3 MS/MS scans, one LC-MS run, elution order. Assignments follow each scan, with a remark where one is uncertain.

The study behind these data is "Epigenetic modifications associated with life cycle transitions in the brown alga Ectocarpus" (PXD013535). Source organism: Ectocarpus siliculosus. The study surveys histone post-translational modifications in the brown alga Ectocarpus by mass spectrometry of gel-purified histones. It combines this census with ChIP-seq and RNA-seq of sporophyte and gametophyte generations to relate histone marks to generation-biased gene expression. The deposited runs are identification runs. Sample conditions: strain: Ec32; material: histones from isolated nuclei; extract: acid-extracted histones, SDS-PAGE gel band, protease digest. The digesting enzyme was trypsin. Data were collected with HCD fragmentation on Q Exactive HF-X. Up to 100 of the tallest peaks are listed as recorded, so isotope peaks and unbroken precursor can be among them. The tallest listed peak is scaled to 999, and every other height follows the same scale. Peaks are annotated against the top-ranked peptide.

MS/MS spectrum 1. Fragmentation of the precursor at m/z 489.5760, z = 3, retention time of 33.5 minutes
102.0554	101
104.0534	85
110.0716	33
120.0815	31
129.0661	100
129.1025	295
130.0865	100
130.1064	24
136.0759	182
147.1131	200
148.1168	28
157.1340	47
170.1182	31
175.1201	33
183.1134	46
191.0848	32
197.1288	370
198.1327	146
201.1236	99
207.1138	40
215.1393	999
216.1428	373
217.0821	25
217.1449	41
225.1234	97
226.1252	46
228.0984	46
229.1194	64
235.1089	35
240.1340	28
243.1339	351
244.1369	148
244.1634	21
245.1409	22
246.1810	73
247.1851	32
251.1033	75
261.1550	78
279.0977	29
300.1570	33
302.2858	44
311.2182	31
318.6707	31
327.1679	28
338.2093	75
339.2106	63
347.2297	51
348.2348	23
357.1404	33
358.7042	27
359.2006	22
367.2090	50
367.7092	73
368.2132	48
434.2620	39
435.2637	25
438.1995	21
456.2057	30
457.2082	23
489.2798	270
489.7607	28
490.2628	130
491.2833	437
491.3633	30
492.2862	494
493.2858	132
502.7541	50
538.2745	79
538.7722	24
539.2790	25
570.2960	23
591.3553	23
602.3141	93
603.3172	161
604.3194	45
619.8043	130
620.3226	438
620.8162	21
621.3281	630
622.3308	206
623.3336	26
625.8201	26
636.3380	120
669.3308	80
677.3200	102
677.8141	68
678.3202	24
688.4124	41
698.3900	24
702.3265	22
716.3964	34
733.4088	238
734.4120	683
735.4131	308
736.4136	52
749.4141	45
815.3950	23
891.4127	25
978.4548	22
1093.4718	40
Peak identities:
  147.1131 y1+ +K
  261.1550 y2+ +N
  891.4127 y7+
  502.7541 y8++ +L
  538.2745 y9++ +A
  619.8043 y10++ +Y
  677.3200 y11++ +D
  229.1194 b2+ +LD
  129.1025 y1-H2O+
  130.0865 y1-NH3+
  201.1236 a2+
  102.0554 imm E
  136.0759 imm Y
  130.1064 y1-H2O+ M+1
  148.1168 y1+ M+1
  538.7722 y9++ M+1
  539.2790 y9++ M+2
Best match: LDYALSREQ(deam)ENK (75%); or LDYALSREQEN(deam)K (10%); or something unlisted (15%)

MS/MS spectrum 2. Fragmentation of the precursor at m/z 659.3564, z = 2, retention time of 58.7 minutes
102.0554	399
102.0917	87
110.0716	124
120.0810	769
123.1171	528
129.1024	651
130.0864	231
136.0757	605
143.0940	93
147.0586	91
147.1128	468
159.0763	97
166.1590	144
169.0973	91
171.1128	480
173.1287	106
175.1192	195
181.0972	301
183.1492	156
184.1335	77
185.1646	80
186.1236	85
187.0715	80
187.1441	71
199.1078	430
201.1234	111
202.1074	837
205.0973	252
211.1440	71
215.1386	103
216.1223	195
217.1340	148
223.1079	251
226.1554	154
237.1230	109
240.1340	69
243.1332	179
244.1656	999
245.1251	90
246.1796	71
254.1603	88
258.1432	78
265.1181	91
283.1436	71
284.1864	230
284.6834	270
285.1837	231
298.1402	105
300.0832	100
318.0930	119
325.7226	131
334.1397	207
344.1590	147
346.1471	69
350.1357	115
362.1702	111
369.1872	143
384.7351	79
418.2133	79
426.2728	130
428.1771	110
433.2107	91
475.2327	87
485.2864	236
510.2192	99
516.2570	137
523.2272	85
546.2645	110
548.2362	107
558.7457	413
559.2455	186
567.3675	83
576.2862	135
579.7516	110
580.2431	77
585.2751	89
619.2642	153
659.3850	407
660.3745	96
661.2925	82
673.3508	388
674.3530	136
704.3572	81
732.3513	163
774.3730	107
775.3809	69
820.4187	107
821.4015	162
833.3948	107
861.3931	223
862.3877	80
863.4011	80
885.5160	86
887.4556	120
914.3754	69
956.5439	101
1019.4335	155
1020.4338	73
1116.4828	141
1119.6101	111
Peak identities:
  147.1128 y1+ +K
  244.1656 y2+ +P
  885.5160 y9+
  956.5439 y10+ +A
  1119.6101 y11+ +Y
  199.1078 b2+ +PT
  362.1702 b3+ +Y
  433.2107 b4+ +A
  548.2362 b5+ +D
  129.1024 y1-H2O+
  130.0864 y1-NH3+
  226.1554 y2-H2O+
  181.0972 b2-H2O+
  344.1590 b3-H2O+
  171.1128 a2+
  240.1340 internal-VSA-H2O
  258.1432 internal-VSA
  350.1357 internal-YAD
  136.0757 imm Y
Best match: PTYADGLVSAVPK (99%)

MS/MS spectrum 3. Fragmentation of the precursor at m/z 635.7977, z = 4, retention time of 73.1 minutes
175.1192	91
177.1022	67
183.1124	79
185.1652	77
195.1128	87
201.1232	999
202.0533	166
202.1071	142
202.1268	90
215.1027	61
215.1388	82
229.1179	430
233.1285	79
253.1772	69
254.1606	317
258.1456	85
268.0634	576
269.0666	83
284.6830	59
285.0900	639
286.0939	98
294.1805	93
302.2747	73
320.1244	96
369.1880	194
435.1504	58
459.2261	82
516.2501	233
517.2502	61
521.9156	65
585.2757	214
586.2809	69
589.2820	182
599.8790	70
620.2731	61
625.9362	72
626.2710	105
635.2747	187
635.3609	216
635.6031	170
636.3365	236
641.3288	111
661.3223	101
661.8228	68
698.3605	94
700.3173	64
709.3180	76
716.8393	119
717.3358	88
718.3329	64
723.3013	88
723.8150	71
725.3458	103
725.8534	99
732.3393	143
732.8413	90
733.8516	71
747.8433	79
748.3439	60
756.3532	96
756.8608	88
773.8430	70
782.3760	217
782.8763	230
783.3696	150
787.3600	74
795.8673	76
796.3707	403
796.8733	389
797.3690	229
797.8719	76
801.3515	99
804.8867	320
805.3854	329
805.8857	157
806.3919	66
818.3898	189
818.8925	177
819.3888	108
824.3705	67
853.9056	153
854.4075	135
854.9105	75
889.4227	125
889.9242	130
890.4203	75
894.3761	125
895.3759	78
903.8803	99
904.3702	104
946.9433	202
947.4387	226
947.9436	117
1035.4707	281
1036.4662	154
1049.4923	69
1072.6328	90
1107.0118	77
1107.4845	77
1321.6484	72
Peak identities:
  294.1805 y2+ +FK
  641.3288 y5+ +PSY
  801.3515 y6+ +C(cam)
  1035.4707 y8+ +PH
  1321.6484 y11+ +SAK
  661.3223 y11++
  725.3458 y12++ +Q
  818.3898 y13++ +W
  853.9056 y14++ +A
  889.4227 y15++ +A
  946.9433 y16++ +D
  229.1179 b2+ +DL
  716.8393 y12-NH3++
  201.1232 a2+
  320.1244 internal-DGF
  435.1504 internal-DGFD
  202.1268 a2+ M+1
  661.8228 y11++ M+1
  717.3358 y12-NH3++ M+1
  725.8534 y12++ M+1
  818.8925 y13++ M+1
  819.3888 y13++ M+2
  854.4075 y14++ M+1
  854.9105 y14++ M+2
  889.9242 y15++ M+1
  890.4203 y15++ M+2
  947.4387 y16++ M+1
  947.9436 y16++ M+2
  1036.4662 y8+ M+1
Best match: DLVDGFDAAWQSAKPHC(cam)PSYFK at M+1 (99%)